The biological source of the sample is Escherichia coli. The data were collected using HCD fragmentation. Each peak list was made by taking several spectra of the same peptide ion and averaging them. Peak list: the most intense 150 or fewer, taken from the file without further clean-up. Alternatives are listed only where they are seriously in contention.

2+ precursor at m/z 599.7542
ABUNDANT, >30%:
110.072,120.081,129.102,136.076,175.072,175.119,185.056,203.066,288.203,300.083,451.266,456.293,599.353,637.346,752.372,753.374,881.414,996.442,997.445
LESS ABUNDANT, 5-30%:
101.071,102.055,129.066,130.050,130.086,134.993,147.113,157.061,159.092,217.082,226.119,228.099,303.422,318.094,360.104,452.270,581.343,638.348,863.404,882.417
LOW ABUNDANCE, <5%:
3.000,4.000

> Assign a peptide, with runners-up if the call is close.
DSDEDWYLR (prob. 0.99)

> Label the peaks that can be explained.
[(175.119, "y1"), (288.203, "y2"), (451.266, "y3"), (637.346, "y4"), (752.372, "y5"), (881.414, "y6"), (996.442, "y7"), (203.066, "b2"), (318.094, "b3"), (863.404, "y6-H2O"), (185.056, "b2-H2O"), (300.083, "b3-H2O"), (175.072, "a2"), (360.104, "int. DED"), (102.055, "imm(E)"), (136.076, "imm(Y)"), (159.092, "imm(W)"), (452.270, "y3 isotope"), (638.348, "y4 isotope"), (753.374, "y5 isotope"), (882.417, "y6 isotope"), (997.445, "y7 isotope")]

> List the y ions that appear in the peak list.
y1, y2, y3, y4, y5, y6 and y7.

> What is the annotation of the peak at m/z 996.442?
Ion: y7. m/z: 996.442. Corresponds to the last 7 residues (DEDWYLR), charge 1+.

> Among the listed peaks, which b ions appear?
b2 and b3.